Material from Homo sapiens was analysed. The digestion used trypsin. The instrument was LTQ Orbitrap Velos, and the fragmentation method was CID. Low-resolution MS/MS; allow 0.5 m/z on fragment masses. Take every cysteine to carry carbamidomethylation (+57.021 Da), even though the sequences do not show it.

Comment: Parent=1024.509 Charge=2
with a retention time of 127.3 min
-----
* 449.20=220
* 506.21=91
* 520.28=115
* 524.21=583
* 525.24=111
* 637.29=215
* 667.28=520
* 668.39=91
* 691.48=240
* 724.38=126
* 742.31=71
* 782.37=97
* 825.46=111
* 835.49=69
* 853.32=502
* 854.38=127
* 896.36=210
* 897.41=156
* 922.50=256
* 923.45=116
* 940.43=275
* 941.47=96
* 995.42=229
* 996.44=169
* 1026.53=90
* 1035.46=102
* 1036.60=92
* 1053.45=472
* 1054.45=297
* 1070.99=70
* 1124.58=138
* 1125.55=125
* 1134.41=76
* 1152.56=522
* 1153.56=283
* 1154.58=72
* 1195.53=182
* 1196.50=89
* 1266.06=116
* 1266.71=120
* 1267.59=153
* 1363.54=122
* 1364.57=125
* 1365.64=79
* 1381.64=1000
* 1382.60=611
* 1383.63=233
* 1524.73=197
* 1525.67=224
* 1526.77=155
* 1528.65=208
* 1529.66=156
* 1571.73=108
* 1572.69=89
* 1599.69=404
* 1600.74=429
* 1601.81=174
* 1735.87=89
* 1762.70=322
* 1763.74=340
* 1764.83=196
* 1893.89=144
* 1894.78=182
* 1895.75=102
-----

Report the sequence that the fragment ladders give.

In neutral form, the 2+ precursor at m/z 1024.509 has a mass of 2047.003 Da.

y series | from C-terminus | start H2O + H+ (19.018):
y? 449.20: +430.18 = a gap, not read here
y? 520.28: +71.08 = A
y? 667.28: +147.00 = F
y? 782.37: +115.09 = D
y? 896.36: +113.99 = N
y? 995.42: +99.06 = V
y? 1195.53: +200.11 = a gap (could be A + E, or L/I + S, or T + V, in either order)
y? 1524.73: +329.20 = a gap, not read here
The whole peptide (MH+) lies 523.28 above the last y ion, matching a gap, not read here

Reading the b ions from the N-terminus, with a proton (1.007) as the start:
b? 524.21: +523.20 = a gap, not read here
b? 637.29: +113.08 = L/I
b? 724.38: +87.09 = S
b? 853.32: +128.94 = E
b? 940.43: +87.11 = S
b? 1053.45: +113.02 = L/I
b? 1152.56: +99.11 = V
b? 1266.71: +114.15 = N
b? 1381.64: +114.93 = D
b? 1528.65: +147.01 = F
b? 1599.69: +71.04 = A
b? 1762.70: +163.01 = Y
b? 1893.89: +131.19 = M
From the last b ion up to MH+ less water: 136.11 = a gap, not read here

That gives [gap 523.20]LSESLVNDFAYM[gap 136.11]; these steps do not settle the rest. Leu and Ile weigh the same, so both are written L.

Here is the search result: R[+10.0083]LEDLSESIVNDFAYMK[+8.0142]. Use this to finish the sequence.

R[+10.0083]LED accounts for the 523.20 gap (calc. 523.263).
K[+8.0142] accounts for the 136.11 gap (calc. 136.109).
Calculated mass 2047.005 Da; observed 2047.003 Da.

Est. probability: 0.99
Peak assignments:
* 1381.64 = b12
* 1382.60 = b12 iso1
* 524.21 = b4
* 1152.56 = b10
* 667.28 = y5
* 853.32 = b7
* 1053.45 = b9
* 1600.74 = b14 iso1
* 1599.69 = b14
* 1763.74 = b15 iso1
* 1762.70 = b15
* 1054.45 = b9 iso1
* 1153.56 = b10 iso1
* 940.43 = b8
* 691.48 = b12^2
* 995.42 = y8
* 1525.67 = y13 iso1
* 449.20 = y3
* 637.29 = b5
* 896.36 = y7
* 1528.65 = b13
* 1524.73 = y13
* 1195.53 = y10
* 1894.78 = b16 iso1
* 996.44 = y8 iso1
* 1529.66 = b13 iso1
* 1893.89 = b16
* 1124.58 = a10
* 854.38 = b7 iso1
* 724.38 = b6
* 1364.57 = b12-NH3
* 1363.54 = b12-H2O
* 1266.71 = b11
* 520.28 = y4
* 825.46 = a7
* 525.24 = b4 iso1
* 1571.73 = a14
* 1035.46 = b9-H2O
* 782.37 = y6
* 941.47 = b8 iso1
* 668.39 = y5 iso1
* 506.21 = b4-H2O
* 1196.50 = y10 iso1
* 1365.64 = b12-NH3 iso1
* 1134.41 = b10-H2O
* 835.49 = b7-H2O